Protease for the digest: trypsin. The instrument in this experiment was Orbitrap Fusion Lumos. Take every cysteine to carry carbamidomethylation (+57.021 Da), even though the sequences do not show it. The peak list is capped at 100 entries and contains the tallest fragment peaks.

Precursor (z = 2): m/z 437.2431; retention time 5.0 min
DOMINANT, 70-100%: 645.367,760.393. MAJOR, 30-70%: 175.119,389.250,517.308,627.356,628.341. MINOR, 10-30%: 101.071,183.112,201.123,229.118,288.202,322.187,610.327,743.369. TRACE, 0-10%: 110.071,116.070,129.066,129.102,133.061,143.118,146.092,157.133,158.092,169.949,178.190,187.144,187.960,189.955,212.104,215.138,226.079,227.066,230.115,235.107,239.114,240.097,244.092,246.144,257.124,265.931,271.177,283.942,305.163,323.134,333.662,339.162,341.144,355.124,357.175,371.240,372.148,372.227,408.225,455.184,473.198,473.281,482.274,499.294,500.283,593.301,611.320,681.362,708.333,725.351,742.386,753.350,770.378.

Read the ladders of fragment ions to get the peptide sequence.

The neutral mass of the precursor (m/z 437.2431, 2+) is 872.472 Da.

Series: y; read from: C-terminus; start: water plus a proton (19.018):
y1 175.119: +156.101 = R
y2 288.202: +113.083 = L/I
y3 389.250: +101.048 = T
y4 517.308: +128.058 = Q
y5 645.367: +128.059 = Q
y6 760.393: +115.026 = D
Remaining mass between the last y ion and MH+: 113.09 = L/I

In the b series, reading runs from the N-terminus and begins at a proton (1.007):
b2 229.118: +228.111 = a gap, perhaps D + L/I, or E + V, or M + P
b3 357.175: +128.057 = Q

The sequence assigned to this spectrum is LDQQTLR, and its computed mass is 872.472 Da. The mass differences alone cannot distinguish L from I.

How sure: very strong
Identified fragments: imm. Q (101.071) | y1-NH3 (158.092) | y1 (175.119) | int(TL-CO) (187.144) | a2 (201.123) | int(QT-H2O) (212.104) | int(TL) (215.138) | b2 (229.118) | int(QT) (230.115) | int(DQ) (244.092) | int(QQ) (257.124) | y2-NH3 (271.177) | y2 (288.202) | b3-H2O (339.162) | b3 (357.175) | y3-H2O (371.240) | int(DQQ) (372.148) | y3-NH3 (372.227) | y3 (389.250) | int(DQQT) (473.198) | y4-H2O (499.294) | y4-NH3 (500.283) | y4 (517.308) | y5-H2O (627.356) | y5-NH3 (628.341) | y5 (645.367) | b6-H2O (681.362) | y6-H2O (742.386) | y6-NH3 (743.369) | y6 (760.393)